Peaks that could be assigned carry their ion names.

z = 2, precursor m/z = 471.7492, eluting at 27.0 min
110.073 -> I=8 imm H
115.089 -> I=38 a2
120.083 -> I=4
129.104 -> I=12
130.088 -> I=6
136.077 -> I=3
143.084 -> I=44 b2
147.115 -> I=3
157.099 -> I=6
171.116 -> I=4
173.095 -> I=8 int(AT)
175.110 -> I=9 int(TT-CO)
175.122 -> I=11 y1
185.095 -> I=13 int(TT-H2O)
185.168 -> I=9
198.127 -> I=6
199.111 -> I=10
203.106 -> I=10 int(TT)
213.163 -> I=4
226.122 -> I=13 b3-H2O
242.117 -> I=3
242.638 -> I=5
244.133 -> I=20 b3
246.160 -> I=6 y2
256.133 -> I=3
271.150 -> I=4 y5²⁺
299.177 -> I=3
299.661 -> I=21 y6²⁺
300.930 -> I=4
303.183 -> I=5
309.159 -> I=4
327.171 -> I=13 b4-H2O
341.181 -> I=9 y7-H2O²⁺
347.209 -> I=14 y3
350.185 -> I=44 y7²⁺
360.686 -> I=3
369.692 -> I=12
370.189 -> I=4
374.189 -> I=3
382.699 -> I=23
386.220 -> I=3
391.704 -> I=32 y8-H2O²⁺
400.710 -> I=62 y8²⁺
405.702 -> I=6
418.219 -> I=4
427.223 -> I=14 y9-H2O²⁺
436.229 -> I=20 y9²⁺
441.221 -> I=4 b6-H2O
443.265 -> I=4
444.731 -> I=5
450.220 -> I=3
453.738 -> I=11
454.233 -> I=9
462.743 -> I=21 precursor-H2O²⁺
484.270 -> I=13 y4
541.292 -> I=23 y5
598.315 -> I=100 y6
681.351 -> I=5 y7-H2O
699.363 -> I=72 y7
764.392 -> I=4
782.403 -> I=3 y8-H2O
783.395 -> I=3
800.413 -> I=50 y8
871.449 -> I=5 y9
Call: AATTGGHTAR (99%)
Modified residues: none
Molecular formula: C37H63N15O14
Calculated monoisotopic mass: 941.4679 Da
Precursor mass error: +16.9 ppm
Bonds covered: 9 of 9
Taxon: Brochothrix thermosphacta
Neutral mass: 941.484 Da

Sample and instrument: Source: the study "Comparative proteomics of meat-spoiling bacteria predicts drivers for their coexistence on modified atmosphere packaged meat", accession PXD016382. The sample: material: bacterial cells; medium: meat simulation medium; time: exponential growth phase. Cleavage enzyme: trypsin. Measured on Q Exactive HF-X (HCD).